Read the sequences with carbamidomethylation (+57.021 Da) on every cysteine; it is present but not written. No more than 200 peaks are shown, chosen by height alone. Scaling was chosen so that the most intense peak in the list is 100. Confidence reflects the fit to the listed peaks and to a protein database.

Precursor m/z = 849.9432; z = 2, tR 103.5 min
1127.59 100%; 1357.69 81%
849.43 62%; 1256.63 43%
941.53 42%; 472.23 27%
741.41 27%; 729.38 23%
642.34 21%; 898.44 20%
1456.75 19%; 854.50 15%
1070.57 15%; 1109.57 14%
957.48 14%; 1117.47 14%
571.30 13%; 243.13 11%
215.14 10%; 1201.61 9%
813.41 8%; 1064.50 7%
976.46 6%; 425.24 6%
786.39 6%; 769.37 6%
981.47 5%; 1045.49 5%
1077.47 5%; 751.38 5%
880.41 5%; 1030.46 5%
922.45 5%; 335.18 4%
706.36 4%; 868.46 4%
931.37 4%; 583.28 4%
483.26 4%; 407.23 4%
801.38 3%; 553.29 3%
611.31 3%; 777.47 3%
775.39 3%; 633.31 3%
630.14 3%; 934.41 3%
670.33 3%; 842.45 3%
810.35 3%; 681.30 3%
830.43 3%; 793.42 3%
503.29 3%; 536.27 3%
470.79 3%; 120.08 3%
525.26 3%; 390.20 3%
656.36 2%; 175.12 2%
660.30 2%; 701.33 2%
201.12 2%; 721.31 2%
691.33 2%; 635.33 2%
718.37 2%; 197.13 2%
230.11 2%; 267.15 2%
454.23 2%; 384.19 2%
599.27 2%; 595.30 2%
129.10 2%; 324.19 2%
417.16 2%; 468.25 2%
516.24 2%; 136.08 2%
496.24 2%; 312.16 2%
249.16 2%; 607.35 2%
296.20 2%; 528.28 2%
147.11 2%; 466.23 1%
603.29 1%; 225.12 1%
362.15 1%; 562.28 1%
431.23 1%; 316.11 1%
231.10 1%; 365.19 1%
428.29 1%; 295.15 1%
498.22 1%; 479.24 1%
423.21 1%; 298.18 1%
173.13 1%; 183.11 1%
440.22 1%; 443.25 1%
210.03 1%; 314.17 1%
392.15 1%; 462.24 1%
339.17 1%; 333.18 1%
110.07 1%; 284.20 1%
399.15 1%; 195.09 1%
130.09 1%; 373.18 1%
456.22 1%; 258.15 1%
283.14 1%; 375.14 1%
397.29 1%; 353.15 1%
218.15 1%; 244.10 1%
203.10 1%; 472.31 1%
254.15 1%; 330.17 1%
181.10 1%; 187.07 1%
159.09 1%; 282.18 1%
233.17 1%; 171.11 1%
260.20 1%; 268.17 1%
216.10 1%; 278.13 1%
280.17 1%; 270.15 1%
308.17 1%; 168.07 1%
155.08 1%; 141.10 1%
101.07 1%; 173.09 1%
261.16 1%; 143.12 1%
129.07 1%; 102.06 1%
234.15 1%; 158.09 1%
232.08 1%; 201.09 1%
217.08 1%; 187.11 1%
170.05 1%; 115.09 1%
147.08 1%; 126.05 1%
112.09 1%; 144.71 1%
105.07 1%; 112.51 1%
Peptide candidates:
  ELVTEGESIVAVHGMK [99%]
Monoisotopic mass: 1697.8658 Da
Error: +3.5 ppm
Matched intensity: 54%
Cleavages seen: 13 of 15
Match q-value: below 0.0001
Protein: Pyruvate kinase (BN1205_077720, A0A0F7UWM4)
Protein's organism: Toxoplasma gondii
Measured neutral mass: 1697.872 Da
Order taken from the database: E1-L2, G14-M15
Fragment ions: y11 (1127.59), y13 (1357.69), y12 (1256.63), y9 (941.53), y4 (472.23), y7 (741.41), y6 (642.34), y14 (1456.75), y8 (854.50), y10 (1070.57), y5 (571.30), b2 (243.13), a2 (215.14), b4-H2O (425.24), y3 (335.18), b6-H2O (611.31), internal-VT (201.12), y1-H2O (129.10), b3-H2O (324.19), internal-TEGE (417.16), y1 (147.11), b2-H2O (225.12), internal-EGE (316.11), internal-TE (231.10), internal-AVHG (365.19), internal-VT-H2O (183.11), b4 (443.25), imm. H (110.07), internal-IVA (284.20), internal-HG (195.09), y1-NH3 (130.09), internal-TE-CO (203.10), internal-EG (187.07), internal-VA (171.11), internal-AVH (308.17), internal-VA-CO (143.12), a1 (102.06), internal-ES (217.08)

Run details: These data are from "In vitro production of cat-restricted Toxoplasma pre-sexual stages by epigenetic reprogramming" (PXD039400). The study's record names Homo sapiens and Toxoplasma gondii RH. The sample: strain: RH AP2XII-1 mAID / AP2XI-2 mAID; material: infected human foreskin fibroblast cells; genotype: AP2XII-1 and AP2XI-2 conditional double knockdown (auxin-inducible degron); treatment: indole-3-acetic acid (AP2 depletion); time: 48 h; medium: DMEM with 10% fetal bovine serum. Protease used: trypsin. Measurements were performed with Q Exactive HF as the instrument.